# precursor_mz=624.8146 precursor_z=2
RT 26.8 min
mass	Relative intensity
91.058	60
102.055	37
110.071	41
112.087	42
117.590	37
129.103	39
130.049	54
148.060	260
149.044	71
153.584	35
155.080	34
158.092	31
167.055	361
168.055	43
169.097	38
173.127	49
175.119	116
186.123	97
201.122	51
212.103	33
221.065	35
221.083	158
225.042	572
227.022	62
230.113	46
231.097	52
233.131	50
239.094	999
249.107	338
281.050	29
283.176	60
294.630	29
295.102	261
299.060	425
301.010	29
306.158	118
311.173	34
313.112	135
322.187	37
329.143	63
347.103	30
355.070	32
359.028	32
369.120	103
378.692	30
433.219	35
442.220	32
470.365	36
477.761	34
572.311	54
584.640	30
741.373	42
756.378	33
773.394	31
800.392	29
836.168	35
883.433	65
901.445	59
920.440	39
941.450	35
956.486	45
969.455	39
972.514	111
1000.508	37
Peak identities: y1 +E at 148.060, y2 +T at 249.107, y8 at 920.440, b3 +AGT at 230.113, b6 +VSR at 572.311, b8 +PM at 800.392, b9 +T at 901.445, b10 +V at 1000.508, y1-H2O at 130.049, y2-H2O at 231.097, b3-H2O at 212.103, b4-H2O at 311.173, b9-H2O at 883.433, b9-H2O++ at 442.220, imm(E) at 102.055, imm(R-NH3) at 112.087
Proposed sequence: AGTVSRPMTVTE, 99%
Calculated monoisotopic mass: 1247.6180 Da | Error: -2.7 ppm | Intensity explained: 20% | Organism: Nitrospira moscoviensis | Precursor neutral mass: 1247.615 Da

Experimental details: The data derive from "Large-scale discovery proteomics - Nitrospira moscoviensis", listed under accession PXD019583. The material is from Nitrospira moscoviensis. Recorded for this sample: run type: fraction series; strain: M-1; genome: NZ_CP011801.1; material: cells; medium: NOB mineral salts medium with nitrite; setting: membrane bioreactor, steady state; extract: soluble protein fraction, high pH reversed-phase fractionated; fraction: high pH fraction 2. The proteins underwent trypsin digestion. Acquisition was done on Q Exactive.